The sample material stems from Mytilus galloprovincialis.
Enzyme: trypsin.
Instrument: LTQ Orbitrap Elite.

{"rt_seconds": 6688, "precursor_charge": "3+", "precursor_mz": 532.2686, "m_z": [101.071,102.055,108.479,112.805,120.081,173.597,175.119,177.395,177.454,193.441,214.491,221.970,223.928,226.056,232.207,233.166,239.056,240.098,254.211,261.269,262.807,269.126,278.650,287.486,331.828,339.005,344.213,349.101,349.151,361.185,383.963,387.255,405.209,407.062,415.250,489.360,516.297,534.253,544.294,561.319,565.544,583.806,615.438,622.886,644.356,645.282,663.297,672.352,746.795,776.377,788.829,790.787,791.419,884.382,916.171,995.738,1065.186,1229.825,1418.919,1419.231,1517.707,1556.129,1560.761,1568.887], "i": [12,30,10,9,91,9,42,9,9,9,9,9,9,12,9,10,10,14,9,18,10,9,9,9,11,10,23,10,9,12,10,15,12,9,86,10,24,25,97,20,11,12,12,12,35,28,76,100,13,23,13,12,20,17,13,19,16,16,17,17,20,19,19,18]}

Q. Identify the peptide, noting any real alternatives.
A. [+229.1629]-GGAEQFIEETER 99%

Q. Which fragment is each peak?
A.
Imm-Q	101.071
Imm-E	102.055
Imm-F	120.081
y1	175.119
b2	344.213
a3	387.255
y3	405.209
b3	415.250
a4	516.297
y4	534.253
b4	544.294
a5	644.356
y5-H2O	645.282
y5	663.297
b5	672.352
y6	776.377

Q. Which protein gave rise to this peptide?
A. T-complex protein 1 subunit eta (MGAL_10B032682, A0A8B6BET1), residues 382 to 393.

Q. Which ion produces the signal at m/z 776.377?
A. m/z 776.377 represents y6, namely the last 6 residues (IEETER), charge 1+.